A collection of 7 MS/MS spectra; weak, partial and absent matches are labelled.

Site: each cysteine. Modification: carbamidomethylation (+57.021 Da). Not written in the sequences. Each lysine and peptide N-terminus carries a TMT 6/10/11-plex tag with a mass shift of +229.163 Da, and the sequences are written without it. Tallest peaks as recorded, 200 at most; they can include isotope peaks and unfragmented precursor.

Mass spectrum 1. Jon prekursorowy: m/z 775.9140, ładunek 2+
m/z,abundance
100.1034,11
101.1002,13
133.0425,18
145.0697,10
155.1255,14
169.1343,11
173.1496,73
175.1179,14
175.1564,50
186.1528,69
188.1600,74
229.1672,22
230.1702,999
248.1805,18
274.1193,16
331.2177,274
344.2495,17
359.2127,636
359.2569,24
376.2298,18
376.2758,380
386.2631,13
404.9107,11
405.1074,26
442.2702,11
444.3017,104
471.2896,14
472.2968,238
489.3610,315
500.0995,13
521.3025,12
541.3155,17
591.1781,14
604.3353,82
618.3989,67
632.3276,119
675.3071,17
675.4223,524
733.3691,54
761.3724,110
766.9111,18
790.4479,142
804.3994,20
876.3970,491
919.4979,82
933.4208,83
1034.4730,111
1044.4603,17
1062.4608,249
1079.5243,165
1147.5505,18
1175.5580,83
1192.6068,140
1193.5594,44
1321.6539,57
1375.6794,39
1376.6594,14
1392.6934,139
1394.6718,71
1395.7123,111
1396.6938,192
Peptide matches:
1. ELCEDGELK: 99%
Mods: only the fixed ones
Theoretical neutral mass: 1549.8064 Da
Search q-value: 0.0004
Measured neutral mass: 1549.813 Da
Annotated peaks:
  230.1702 intact tag
  359.2127 b1
  675.4223 y4
  876.3970 b5
  376.2758 y1
  489.3610 y2
  331.2177 a1
  1062.4608 b7
  472.2968 b2
  1079.5243 y7
  790.4479 y5
  1192.6068 y8
  632.3276 b3
  1034.4730 a7
  761.3724 b4
  444.3017 a2
  1175.5580 b8
  933.4208 b6
  919.4979 y6
  604.3353 a3
  618.3989 y3
  405.1074 internal CED
  133.0425 immonium C(cam)
  766.9111 prec-H2O++
  1147.5505 a8
  1044.4603 b7-H2O

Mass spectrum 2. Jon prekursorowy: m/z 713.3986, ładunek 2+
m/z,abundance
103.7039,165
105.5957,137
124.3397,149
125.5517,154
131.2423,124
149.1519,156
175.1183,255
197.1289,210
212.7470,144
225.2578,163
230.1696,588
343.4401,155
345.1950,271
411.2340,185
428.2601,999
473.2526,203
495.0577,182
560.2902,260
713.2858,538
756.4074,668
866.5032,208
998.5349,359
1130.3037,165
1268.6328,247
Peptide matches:
1. N[+0.9840]QSPVLEPVGR: 95%
Mods: deamidation on N1
Theoretical neutral mass: 1424.7826 Da
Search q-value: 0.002
Measured neutral mass: 1424.783 Da
Annotated peaks:
  428.2601 y4
  756.4074 b5
  230.1696 intact tag
  998.5349 b7
  345.1950 b1
  560.2902 b3
  175.1183 y1
  197.1289 internal PV
  866.5032 y8
  473.2526 b2
  411.2340 y4-NH3

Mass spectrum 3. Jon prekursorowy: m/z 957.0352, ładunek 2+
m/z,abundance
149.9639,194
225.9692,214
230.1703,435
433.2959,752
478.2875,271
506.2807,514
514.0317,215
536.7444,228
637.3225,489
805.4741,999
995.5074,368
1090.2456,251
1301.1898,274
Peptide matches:
1. FEMLTGSLPFQGK: 90%
Mods: only the fixed ones
Theoretical neutral mass: 1912.0534 Da
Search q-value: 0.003
Measured neutral mass: 1912.056 Da
Annotated peaks:
  805.4741 y5
  433.2959 y2
  506.2807 b2
  637.3225 b3
  230.1703 intact tag
  995.5074 b7
  478.2875 a2

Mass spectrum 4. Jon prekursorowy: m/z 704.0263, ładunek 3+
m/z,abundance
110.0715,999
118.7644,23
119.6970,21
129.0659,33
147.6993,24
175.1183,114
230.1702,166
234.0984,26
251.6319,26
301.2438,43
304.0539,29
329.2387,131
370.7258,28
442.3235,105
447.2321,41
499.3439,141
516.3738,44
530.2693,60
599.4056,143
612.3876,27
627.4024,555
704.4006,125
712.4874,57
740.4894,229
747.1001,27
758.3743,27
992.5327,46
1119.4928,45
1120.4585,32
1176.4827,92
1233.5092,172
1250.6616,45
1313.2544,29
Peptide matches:
1. VLGQLHGGPSSCSAT[-18.0106]GTNR: 45%
2. VLGQLHGGPS[-18.0106]SCSATGTNR: 10%
3. VLGQLHGGPSS[-18.0106]CSATGTNR: 10%
4. VLGQLHGGPSSCS[-18.0106]ATGTNR: 10%
Positional isomers that this scan does not fully resolve.
Measured neutral mass: 2109.057 Da
Annotated peaks under the best match:
  110.0715 immonium H
  627.4024 b4
  740.4894 b5
  230.1702 intact tag
  599.4056 a4
  499.3439 b3
  329.2387 b1
  175.1183 y1
  442.3235 b2
  530.2693 y5
  712.4874 a5
  1119.4928 y11
  301.2438 a1
  447.2321 y4

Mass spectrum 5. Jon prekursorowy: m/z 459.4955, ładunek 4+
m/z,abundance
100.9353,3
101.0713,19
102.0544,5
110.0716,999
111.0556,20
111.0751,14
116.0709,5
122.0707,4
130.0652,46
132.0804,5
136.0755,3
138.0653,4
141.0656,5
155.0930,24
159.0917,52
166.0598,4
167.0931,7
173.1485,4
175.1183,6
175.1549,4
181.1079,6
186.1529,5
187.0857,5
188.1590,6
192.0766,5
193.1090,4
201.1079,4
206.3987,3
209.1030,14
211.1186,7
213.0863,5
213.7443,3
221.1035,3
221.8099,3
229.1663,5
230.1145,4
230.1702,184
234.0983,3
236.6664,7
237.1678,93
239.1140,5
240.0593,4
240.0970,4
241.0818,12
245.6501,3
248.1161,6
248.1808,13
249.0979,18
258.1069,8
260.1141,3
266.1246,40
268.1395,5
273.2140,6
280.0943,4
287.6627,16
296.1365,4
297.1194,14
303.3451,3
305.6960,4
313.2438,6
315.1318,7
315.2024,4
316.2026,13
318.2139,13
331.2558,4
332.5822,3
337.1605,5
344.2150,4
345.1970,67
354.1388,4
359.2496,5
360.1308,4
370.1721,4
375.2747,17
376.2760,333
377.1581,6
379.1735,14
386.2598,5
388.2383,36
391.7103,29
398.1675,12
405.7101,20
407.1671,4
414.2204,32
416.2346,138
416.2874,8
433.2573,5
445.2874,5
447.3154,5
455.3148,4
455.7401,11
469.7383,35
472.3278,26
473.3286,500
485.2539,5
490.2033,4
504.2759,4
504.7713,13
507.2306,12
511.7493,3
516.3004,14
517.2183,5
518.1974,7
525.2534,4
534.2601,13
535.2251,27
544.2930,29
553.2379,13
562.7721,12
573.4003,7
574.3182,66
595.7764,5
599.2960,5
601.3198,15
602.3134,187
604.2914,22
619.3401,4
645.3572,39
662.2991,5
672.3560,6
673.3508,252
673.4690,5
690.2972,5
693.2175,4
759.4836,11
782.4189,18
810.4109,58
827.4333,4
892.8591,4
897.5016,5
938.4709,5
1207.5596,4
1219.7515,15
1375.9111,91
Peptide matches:
1. DAWAHQEGTHPK: 99%
Mods: only the fixed ones
Theoretical neutral mass: 1833.9528 Da
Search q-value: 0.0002
Measured neutral mass: 1833.953 Da
Annotated peaks:
  110.0716 immonium H
  473.3286 y2
  376.2760 y1
  673.3508 b4
  602.3134 b3
  230.1702 intact tag
  416.2346 b2
  237.1678 y2++
  345.1970 b1
  574.3182 a3
  810.4109 b5
  159.0917 immonium W
  266.1246 internal HQ
  645.3572 a4
  388.2383 a2
  469.7383 b6++
  604.2914 b9-H2O++
  405.7101 b5++
  101.0713 immonium Q
  782.4189 a5
  297.1194 internal QEG-H2O
  209.1030 internal AH
  111.0751 immonium H M+1
  534.2601 b7++
  504.7713 y7-NH3++
  562.7721 b8++
  258.1069 internal QE
  315.1318 internal QEG
  211.1186 internal TH-CO
  181.1079 internal AH-CO
  359.2496 y1-NH3
  938.4709 b6
  897.5016 y6
  102.0544 immonium E
  239.1140 internal TH
  337.1605 internal AHQ
  296.1365 internal GTH
  504.2759 y7-H2O++
  240.0970 internal QE-H2O
  1207.5596 b9-H2O
  455.3148 y2-H2O
  525.2534 b7-H2O++
  230.1145 internal QE-CO
  305.6960 y3++
  221.1035 internal TH-H2O

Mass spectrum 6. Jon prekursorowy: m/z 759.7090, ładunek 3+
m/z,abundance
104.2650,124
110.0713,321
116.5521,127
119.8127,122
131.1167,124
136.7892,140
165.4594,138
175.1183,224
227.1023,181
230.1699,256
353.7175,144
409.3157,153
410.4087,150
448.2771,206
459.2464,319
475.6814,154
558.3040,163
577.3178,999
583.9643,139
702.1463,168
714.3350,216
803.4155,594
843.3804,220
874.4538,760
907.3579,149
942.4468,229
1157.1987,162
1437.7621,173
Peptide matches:
1. AFEPEALGNLVEGM[+15.9949]DFHR: 90%
Mods: oxidation on M14
Theoretical neutral mass: 2276.1099 Da
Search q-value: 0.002
Measured neutral mass: 2276.105 Da
Annotated peaks:
  577.3178 b3
  874.4538 b6
  803.4155 b5
  110.0713 immonium H
  459.2464 y3
  230.1699 intact tag
  942.4468 y8-CH4SO
  175.1183 y1
  843.3804 y7-CH4SO
  714.3350 y6-CH4SO
  448.2771 b2
  227.1023 internal EP
  907.3579 y7

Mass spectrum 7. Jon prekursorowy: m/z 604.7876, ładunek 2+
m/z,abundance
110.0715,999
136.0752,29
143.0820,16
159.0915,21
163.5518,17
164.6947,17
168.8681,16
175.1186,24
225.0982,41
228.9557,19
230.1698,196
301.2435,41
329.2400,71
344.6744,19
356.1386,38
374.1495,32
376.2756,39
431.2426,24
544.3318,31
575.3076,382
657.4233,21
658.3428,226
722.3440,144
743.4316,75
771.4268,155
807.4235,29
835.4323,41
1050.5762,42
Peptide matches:
1. VMDM[+15.9949]LHSM: 95%
Mods: oxidation on M4
Theoretical neutral mass: 1207.5602 Da
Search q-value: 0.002
Measured neutral mass: 1207.561 Da
Annotated peaks:
  110.0715 immonium H
  575.3076 b3
  658.3428 b4-CH4SO
  230.1698 intact tag
  771.4268 b5-CH4SO
  722.3440 b4
  329.2400 b1
  225.0982 internal HS
  301.2435 a1
  835.4323 b5
  356.1386 y3-H2O
  374.1495 y3

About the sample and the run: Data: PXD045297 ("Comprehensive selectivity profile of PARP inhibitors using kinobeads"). Sample origin: Homo sapiens. Peptides were produced with trypsin as the protease.